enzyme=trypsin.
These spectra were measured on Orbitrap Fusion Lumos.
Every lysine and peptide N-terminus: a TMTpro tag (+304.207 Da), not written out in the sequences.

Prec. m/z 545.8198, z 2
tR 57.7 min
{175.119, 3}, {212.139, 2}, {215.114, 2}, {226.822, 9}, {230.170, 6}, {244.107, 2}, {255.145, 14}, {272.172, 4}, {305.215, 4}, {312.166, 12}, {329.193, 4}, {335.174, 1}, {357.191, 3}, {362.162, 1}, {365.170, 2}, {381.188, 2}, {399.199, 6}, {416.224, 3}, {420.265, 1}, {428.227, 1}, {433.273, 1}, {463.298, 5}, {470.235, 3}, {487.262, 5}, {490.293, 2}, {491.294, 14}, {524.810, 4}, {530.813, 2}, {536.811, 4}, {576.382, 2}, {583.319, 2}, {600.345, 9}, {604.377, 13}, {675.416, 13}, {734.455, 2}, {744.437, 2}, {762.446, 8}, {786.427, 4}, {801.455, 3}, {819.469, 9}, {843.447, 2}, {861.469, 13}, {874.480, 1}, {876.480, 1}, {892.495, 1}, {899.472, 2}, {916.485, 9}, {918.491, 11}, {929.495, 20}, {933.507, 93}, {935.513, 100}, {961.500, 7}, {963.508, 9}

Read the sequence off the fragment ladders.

The precursor's neutral mass is 1089.625 Da, given m/z 545.8198 and charge 2+.

Start at 19.018 (water plus a proton) and follow the y series from the C-terminus:
y1 175.119: +156.101 = R
y2 272.172: +97.053 = P
y3 329.193: +57.021 = G
y4 416.224: +87.031 = S
y5 487.262: +71.038 = A
y6 600.345: +113.083 = L/I
What remains between the final y ion and the whole peptide (MH+)? 490.29 = W with the terminal +304.21

We read the b series from the N-terminus, starting from a proton (1.007):
b1 491.294: +490.287 = W with the terminal +304.21
b2 604.377: +113.083 = L/I
b3 675.416: +71.039 = A
b4 762.446: +87.030 = S
b5 819.469: +57.023 = G
Subtract the last b ion from the whole peptide (MH+, less water): 253.15 = possibly P + R

Match = WLASGPR, mass (calc.) = 1089.626 Da. Telling L from I takes more than these masses.

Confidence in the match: 0.99
Explained peaks: y1 175.119, y2-NH3 255.145, y2 272.172, tag ion 305.215, y3-NH3 312.166, y3 329.193, y4-NH3 399.199, y4 416.224, a1 463.298, y5-NH3 470.235, y5 487.262, b1 491.294, prec-H2O^2+ 536.811, a2 576.382, y6-NH3 583.319, y6 600.345, b2 604.377, b3 675.416, a4 734.455, b4-H2O 744.437, b4 762.446, b5-H2O 801.455, b5 819.469